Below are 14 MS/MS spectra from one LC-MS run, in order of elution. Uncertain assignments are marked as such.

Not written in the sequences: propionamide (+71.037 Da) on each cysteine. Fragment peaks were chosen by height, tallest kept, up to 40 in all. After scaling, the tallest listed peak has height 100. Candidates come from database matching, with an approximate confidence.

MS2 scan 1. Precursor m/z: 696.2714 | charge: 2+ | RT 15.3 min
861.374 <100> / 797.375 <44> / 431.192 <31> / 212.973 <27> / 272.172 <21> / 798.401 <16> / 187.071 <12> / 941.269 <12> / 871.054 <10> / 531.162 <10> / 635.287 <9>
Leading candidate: DDGGGEPESM[Oxidation]EPR (strong)
Precursor error: -1.8 ppm
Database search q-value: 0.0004
Assigned peaks: 861.374 = y7, 797.375 = y7-64, 431.192 = y7^2, 272.172 = y2, 187.071 = internal-GE, 531.162 = b6, 635.287 = y5

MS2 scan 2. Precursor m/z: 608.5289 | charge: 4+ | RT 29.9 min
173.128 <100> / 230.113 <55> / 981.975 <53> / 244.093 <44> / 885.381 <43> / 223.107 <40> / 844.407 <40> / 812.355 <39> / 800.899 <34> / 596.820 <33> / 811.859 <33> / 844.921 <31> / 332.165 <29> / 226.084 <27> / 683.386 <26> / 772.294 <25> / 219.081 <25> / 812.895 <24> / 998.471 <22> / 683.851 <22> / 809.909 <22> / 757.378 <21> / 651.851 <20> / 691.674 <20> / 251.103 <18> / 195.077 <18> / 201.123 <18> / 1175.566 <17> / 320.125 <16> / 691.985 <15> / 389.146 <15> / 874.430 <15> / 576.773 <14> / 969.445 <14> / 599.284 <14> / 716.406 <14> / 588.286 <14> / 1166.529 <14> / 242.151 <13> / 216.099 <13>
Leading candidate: ENYSSYSSFSSPHM[Oxidation]KPAPVGSR (strong)
Precursor error: -1.9 ppm
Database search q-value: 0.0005
Assigned peaks: 244.093 = b2, 844.407 = y16^2, 800.899 = y15^2, 596.820 = y11^2, 226.084 = b2-18, 683.386 = y7, 683.851 = y13^2, 757.378 = y14^2, 651.851 = y13-64^2, 389.146 = b3-18, 969.445 = y18^2, 216.099 = a2

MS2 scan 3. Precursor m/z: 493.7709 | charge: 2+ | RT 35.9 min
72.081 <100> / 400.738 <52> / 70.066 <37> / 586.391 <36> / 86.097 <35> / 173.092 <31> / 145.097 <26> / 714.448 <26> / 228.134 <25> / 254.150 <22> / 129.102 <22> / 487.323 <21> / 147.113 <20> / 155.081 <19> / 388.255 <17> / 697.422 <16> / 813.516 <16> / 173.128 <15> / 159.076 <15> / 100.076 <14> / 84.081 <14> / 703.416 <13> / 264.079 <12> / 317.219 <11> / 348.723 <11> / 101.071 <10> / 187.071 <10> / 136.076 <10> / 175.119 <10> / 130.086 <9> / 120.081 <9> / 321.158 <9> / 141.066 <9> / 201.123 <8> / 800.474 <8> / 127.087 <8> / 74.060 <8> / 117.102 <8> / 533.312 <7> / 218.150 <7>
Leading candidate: GEPGLLVCK (very strong)
Precursor error: +0.6 ppm
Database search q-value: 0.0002
Assigned peaks: 72.081 = imm V, 400.738 = y7^2, 70.066 = imm P, 86.097 = imm L/I, 129.102 = y1-18, 147.113 = y1, 155.081 = internal-PG, 159.076 = a2, 84.081 = imm K-17, 703.416 = y6, 187.071 = b2, 130.086 = y1-17, 321.158 = y2, 800.474 = y7, 127.087 = internal-PG-28, 533.312 = y4
Probable co-eluting peptide: ATVQVVAGLK [z=2] - 173.092 = b2, 317.219 = y3, 388.255 = y4, 487.323 = y5, 586.391 = y6, 714.448 = y7, 813.516 = y8

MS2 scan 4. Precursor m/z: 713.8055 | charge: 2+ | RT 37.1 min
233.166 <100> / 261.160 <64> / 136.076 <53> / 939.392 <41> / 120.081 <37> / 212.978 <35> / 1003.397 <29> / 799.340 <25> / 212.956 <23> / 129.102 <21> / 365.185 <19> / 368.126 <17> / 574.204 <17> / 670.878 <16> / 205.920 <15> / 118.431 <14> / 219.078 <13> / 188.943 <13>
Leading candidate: LFYGM[Oxidation]SSEMAM[Oxidation]K (moderate); else LFYGM[Oxidation]SSEM[Oxidation]AMK (very weak)
The fragments leave the site open.
Assigned peaks (first sequence): 233.166 = a2, 261.160 = b2, 136.076 = imm Y, 939.392 = y9-64, 120.081 = imm F, 1003.397 = y9, 799.340 = y7, 129.102 = y1-18, 365.185 = y3, 368.126 = internal-YGM[Oxidation], 219.078 = internal-AM[Oxidation]

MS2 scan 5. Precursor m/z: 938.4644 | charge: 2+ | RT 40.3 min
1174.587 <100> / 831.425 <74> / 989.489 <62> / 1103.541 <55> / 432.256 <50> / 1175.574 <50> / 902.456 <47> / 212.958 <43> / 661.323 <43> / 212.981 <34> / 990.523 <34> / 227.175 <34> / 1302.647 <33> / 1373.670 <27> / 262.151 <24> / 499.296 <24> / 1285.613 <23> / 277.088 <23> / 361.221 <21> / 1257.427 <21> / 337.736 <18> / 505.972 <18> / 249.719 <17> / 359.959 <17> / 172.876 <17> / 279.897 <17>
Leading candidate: ILEM[Oxidation]AQANSAGINDAVSR (very strong)
Precursor error: -0.7 ppm
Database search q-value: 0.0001
Assigned peaks: 1174.587 = y12, 831.425 = y8, 989.489 = y10, 1103.541 = y11, 432.256 = y4, 902.456 = y9, 661.323 = y6, 227.175 = b2, 1302.647 = y13, 1373.670 = y14, 262.151 = y2, 1285.613 = y13-17, 361.221 = y3

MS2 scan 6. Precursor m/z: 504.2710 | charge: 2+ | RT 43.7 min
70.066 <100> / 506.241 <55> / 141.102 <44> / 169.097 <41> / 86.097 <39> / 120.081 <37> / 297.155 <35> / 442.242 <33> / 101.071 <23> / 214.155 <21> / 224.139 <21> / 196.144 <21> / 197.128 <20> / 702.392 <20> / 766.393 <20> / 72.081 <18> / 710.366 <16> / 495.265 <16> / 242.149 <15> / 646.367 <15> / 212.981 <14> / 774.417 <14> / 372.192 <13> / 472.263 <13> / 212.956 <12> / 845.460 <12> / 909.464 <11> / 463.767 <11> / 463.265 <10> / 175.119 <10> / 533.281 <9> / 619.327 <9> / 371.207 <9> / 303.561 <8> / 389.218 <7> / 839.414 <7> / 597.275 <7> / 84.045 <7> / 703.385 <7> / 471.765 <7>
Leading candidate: QLFLPSM[Oxidation]R (very strong)
Precursor error: +0.5 ppm
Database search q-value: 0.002
Assigned peaks: 70.066 = imm P, 506.241 = y4, 86.097 = imm L/I, 120.081 = imm F, 442.242 = y4-64, 101.071 = a1, 214.155 = a2, 224.139 = b2-18, 702.392 = y6-64, 766.393 = y6, 495.265 = p-18^2, 242.149 = b2, 372.192 = b3-17, 175.119 = y1, 619.327 = y5, 371.207 = b3-18, 389.218 = b3, 84.045 = imm Q-17

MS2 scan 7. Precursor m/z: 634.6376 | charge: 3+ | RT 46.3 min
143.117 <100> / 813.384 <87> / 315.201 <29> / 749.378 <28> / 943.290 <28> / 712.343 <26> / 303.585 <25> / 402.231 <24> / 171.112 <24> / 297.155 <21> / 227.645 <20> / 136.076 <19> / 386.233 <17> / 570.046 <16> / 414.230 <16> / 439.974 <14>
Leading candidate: GISGVSVDM[Oxidation]NITYM[Oxidation]SPAK (strong)
Precursor error: -0.0 ppm
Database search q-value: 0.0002
Assigned peaks: 143.117 = a2, 813.384 = y7, 315.201 = y3, 749.378 = y7-64, 712.343 = y6, 402.231 = y4, 171.112 = b2, 297.155 = b4-18, 136.076 = imm Y, 414.230 = b5

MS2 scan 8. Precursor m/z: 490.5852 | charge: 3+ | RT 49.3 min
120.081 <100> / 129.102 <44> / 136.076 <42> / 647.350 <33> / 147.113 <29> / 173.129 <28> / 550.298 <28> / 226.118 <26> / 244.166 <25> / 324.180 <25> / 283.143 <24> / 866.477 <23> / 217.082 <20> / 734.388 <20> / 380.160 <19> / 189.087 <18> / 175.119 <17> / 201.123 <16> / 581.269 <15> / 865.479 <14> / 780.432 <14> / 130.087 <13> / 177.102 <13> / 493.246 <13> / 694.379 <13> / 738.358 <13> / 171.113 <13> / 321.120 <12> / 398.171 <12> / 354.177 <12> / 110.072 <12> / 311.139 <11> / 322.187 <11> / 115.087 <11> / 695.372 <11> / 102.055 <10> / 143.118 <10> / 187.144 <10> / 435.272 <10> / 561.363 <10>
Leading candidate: FYSLPQSPQQFK (very strong)
Precursor error: -0.9 ppm
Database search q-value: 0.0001
Assigned peaks: 120.081 = imm F, 129.102 = y1-18, 136.076 = imm Y, 647.350 = y5, 147.113 = y1, 173.129 = internal-SL-28, 550.298 = y4, 226.118 = internal-PQ, 324.180 = y5^2, 283.143 = a2, 734.388 = y6, 380.160 = b3-18, 201.123 = internal-SL, 130.087 = y1-17, 493.246 = b4-18, 398.171 = b3, 354.177 = internal-PQQ, 311.139 = b2

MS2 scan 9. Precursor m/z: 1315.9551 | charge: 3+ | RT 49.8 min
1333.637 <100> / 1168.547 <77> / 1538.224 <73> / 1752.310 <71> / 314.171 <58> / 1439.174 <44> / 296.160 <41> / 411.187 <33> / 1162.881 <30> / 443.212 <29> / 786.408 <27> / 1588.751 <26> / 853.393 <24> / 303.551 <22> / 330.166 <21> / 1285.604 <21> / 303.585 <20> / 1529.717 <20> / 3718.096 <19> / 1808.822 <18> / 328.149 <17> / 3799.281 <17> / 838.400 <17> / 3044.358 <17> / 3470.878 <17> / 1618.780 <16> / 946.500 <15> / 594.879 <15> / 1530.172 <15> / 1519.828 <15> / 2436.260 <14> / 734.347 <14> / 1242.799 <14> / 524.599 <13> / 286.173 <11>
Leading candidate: [Acetyl]-ATVEPETTPTPNPPPTEEEKTESNQEVANPEHYIK (weak)
Assigned peaks: 1333.637 = y23^2, 1538.224 = y27^2, 1752.310 = y31^2, 314.171 = b3, 1439.174 = y25^2, 296.160 = b3-18, 443.212 = b4, 786.408 = y6, 1588.751 = y28^2, 853.393 = b8-18, 330.166 = internal-TVE, 1529.717 = y27-17^2, 328.149 = internal-PET, 286.173 = a3

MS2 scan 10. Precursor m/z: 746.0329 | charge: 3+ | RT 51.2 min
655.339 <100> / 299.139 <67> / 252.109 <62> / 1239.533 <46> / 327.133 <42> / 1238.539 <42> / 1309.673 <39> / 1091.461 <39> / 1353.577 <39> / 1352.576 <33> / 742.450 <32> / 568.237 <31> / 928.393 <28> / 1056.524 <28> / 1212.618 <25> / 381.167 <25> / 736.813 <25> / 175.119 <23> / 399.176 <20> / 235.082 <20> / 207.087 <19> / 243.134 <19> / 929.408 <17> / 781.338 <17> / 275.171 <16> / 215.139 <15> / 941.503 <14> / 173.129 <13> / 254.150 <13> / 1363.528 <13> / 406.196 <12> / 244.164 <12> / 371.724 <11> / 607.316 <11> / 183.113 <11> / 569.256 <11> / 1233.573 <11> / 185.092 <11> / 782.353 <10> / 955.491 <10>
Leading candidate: YYLELCAPPGNSDPEQLKK (strong)
Precursor error: -5.0 ppm
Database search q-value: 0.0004
Assigned peaks: 655.339 = y12^2, 299.139 = a2, 327.133 = b2, 1309.673 = y12, 742.450 = y6, 568.237 = internal-PPGNSD, 1212.618 = y11, 406.196 = internal-YLE, 371.724 = y6^2, 569.256 = b4, 955.491 = y17^2

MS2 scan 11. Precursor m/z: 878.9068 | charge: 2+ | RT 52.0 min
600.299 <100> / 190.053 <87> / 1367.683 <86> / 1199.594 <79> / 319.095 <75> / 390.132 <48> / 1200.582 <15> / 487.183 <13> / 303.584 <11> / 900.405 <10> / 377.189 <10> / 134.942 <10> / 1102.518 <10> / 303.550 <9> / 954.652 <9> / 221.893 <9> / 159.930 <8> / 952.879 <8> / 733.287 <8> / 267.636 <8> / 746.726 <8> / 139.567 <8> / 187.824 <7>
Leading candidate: [Acetyl]-M[Oxidation]EAPAPPSELVSEEGR (strong)
Precursor error: +0.3 ppm
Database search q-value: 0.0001
Assigned peaks: 600.299 = y11^2, 190.053 = b1, 1367.683 = y13, 1199.594 = y11, 319.095 = b2, 390.132 = b3, 487.183 = b4

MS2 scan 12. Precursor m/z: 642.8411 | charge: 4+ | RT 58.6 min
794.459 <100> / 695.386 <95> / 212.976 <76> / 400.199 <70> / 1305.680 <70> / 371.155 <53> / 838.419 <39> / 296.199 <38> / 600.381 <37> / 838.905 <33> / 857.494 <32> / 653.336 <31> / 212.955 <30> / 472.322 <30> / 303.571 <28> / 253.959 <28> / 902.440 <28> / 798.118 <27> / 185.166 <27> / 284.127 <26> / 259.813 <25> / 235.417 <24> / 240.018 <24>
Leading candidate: YHVPVVVVPEGSPSYTQEQAILR (strong)
Precursor error: -1.2 ppm
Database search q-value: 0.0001
Assigned peaks: 794.459 = b7, 695.386 = b6, 400.199 = b3, 1305.680 = y11, 371.155 = internal-PEGS, 838.419 = y15^2, 296.199 = internal-VPV, 600.381 = y5, 857.494 = y7, 653.336 = y11^2, 472.322 = y4

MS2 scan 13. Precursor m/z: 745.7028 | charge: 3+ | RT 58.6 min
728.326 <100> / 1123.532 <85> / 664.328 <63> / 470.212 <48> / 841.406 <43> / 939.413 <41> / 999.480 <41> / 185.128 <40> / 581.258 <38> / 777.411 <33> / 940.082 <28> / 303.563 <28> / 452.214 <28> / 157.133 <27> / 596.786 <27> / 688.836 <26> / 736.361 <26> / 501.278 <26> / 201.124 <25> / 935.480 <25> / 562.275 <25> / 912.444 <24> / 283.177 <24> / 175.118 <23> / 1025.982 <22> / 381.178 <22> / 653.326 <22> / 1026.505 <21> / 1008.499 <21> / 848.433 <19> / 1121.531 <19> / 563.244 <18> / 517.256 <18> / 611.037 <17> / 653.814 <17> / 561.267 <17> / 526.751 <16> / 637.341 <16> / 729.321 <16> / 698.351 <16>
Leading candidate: LAPRPQSEEDLSALFEASM[Oxidation]K (very strong)
Precursor error: -1.0 ppm
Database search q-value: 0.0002
Assigned peaks: 728.326 = y6, 1123.532 = b10, 664.328 = y6-64, 841.406 = y7, 999.480 = y9, 185.128 = b2, 581.258 = y5, 777.411 = y7-64, 452.214 = y4, 157.133 = a2, 688.836 = b13-18^2, 201.124 = internal-LS, 935.480 = y9-64, 562.275 = b10^2, 912.444 = y8, 1025.982 = y18^2, 381.178 = y3, 653.326 = b12-18^2, 1008.499 = b9, 563.244 = y5-18, 517.256 = y5-64, 653.814 = b12-17^2

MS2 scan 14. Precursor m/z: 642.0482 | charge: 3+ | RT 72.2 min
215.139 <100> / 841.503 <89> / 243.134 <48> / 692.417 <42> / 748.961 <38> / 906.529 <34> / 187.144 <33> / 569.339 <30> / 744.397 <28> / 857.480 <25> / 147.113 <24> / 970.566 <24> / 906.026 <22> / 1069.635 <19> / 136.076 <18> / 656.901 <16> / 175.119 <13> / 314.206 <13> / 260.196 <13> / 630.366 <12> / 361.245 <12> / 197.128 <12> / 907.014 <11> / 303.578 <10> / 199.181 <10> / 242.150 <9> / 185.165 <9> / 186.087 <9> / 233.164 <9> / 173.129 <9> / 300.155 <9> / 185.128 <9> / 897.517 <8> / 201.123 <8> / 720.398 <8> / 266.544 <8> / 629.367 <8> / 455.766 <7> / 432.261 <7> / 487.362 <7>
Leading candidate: LEGQLAGLRQELAALTLK (very strong)
Precursor error: +3.9 ppm
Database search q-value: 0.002
Assigned peaks: 215.139 = a2, 841.503 = y16^2, 243.134 = b2, 692.417 = y13^2, 748.961 = y14^2, 906.529 = y17^2 isotope, 147.113 = y1, 906.026 = y17^2, 656.901 = y12^2, 260.196 = y2, 361.245 = y3, 242.150 = internal-QL, 186.087 = internal-GQ, 300.155 = b3, 185.128 = internal-LA, 897.517 = y17-17^2
Probable co-eluting peptide: TLVLLDNLNLR [z=2] - 175.119 = y1, 314.206 = b3, 744.397 = y6, 857.480 = y7, 970.566 = y8, 1069.635 = y9

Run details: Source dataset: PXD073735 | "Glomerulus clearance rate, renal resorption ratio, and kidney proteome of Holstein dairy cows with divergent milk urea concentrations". Species of origin: Bos taurus. Recorded for this sample: strain: German Holstein; material: kidney cortex and medulla; medium: total mixed ration, 15% crude protein. Peptides were produced with trypsin as the protease. These spectra were measured on Q Exactive HF.